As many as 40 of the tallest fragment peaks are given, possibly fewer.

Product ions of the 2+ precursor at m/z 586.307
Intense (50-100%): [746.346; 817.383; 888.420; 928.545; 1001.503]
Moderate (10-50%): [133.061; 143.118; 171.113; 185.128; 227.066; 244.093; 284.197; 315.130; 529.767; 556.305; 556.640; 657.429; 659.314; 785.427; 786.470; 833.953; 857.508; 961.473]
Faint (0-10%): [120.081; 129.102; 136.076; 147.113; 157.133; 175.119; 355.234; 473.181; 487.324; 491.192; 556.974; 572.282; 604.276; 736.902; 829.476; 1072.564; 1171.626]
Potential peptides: {"AVLAASSSYFR": 0.99}
Modifications: none | Molecular formula: C53H82N14O16 | Calculated monoisotopic mass: 1170.6033 Da | Intensity explained: 51% | Cleavages seen: 7 of 10 | Source protein: Nucleus accumbens-associated protein 1 (NACC1, Q96RE7) | Location: 46-56 | Protein's organism: Homo sapiens | Observed mass: 1170.599 Da | Order not fixed by the main ion series: A1-V2, S8-F10
Peak assignments: Imm-F (120.08) | Imm-Y (136.08) | a2 (143.12) | LA-CO internal (157.13) | b2 (171.11) | y1 (175.12) | LA internal (185.13) | b3 (284.20) | b4 (355.23) | y4 (572.28) | y5 (659.31) | y6 (746.35) | y7 (817.38) | y8 (888.42) | y9 (1001.50)

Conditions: Sample from Homo sapiens. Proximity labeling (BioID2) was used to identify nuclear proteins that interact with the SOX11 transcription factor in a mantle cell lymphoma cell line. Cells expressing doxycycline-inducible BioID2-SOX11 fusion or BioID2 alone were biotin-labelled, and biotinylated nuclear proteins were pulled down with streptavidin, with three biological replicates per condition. Recorded for this sample: strain: JVM2; material: nuclear protein extract; genotype: BioID2-SOX11 fusion; treatment: doxycycline 0.1 ug/mL and biotin 50 uM; time: 24 h; extract: streptavidin pull-down of biotinylated proteins. The protease used was trypsin. Fragmentation was carried out by HCD, with Orbitrap Fusion Lumos as the instrument.